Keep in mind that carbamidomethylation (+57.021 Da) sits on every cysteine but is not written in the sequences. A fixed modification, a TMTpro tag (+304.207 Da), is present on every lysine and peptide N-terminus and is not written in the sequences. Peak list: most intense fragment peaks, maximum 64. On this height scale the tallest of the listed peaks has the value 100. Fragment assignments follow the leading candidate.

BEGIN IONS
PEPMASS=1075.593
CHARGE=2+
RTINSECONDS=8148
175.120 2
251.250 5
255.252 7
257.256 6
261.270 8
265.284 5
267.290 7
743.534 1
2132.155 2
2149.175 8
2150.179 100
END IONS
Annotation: 175.120 (y(1)); 743.534 (b(4)); 2150.179 (prec)
Assignment: LLLVQTGSSSPCLDLSR (confidence 60%)
Precursor neutral mass: 2149.171 Da

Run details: Organism: Cricetulus griseus. Conditions of this sample: run type: fraction series; strain: CHO-K1 GS; material: cells; extract: tryptic peptides, high pH reversed-phase fraction; fraction: fraction 4. Cleavage enzyme: trypsin. These spectra were measured on timsTOF Pro.